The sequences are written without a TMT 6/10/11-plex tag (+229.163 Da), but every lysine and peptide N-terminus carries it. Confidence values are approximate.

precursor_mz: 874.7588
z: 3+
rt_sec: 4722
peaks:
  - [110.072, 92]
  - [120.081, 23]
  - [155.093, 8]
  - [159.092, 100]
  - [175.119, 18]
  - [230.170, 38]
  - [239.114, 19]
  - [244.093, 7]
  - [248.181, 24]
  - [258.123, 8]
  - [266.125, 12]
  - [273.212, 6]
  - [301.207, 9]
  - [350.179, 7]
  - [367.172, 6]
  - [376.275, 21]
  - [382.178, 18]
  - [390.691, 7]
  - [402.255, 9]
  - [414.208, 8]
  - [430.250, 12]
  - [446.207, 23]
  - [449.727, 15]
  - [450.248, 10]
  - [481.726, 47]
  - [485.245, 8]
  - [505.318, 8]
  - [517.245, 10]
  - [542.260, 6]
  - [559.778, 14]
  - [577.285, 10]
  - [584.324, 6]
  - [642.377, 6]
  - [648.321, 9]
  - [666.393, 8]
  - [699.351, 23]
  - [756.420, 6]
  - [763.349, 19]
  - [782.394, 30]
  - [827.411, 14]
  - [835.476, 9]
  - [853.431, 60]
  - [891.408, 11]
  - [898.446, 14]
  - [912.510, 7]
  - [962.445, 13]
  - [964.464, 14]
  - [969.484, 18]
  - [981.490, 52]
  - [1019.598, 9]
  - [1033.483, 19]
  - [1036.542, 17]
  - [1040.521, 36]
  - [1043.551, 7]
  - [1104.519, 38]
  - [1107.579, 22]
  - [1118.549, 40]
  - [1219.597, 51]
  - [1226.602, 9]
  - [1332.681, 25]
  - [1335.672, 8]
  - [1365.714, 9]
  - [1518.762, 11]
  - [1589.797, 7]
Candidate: AEM(ox)ADQAAAWLTHQAGFQGAFR (0.99)
Modifications: oxidation on M3 | Calculated monoisotopic mass: 2621.2648 Da | Intensity explained: 74% | Bond coverage: 17 of 21 | Source protein: C4a anaphylatoxin (LOC100059239, A0A9L0R7H5) | Organism: Equus caballus
Ions assigned:
175.12 y1+
450.25 y4+
782.39 y7+
853.43 y8+
981.49 y9+
1118.55 y10+
559.78 y10++
1219.60 y11+
1332.68 y12+
1518.76 y13+
1589.80 y14+
301.21 b1+
430.25 b2+
577.29 b3+
648.32 b4+
763.35 b5+
891.41 b6+
962.45 b7+
1033.48 b8+
1104.52 b9+
964.46 y9-NH3+
584.32 b4-CH4SO+
699.35 b5-CH4SO+
827.41 b6-CH4SO+
898.45 b7-CH4SO+
969.48 b8-CH4SO+
1040.52 b9-CH4SO+
1226.60 b10-CH4SO+
273.21 a1+
402.26 a2+
239.11 internal TH
244.09 internal DQ
258.12 internal AW
266.13 internal HQ
367.17 internal THQ
110.07 immonium H
120.08 immonium F
159.09 immonium W
230.17 whole tag

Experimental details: The sample was obtained from Equus caballus. Conditions of this sample: strain: Warmblood; material: gluteus medius muscle; mixed groups: myofibrillar myopathy and control horses in one TMT10 set; extract: RIPA buffer protein extract, tryptic peptides. The sample was digested using trypsin. The spectra were recorded on Q Exactive HF.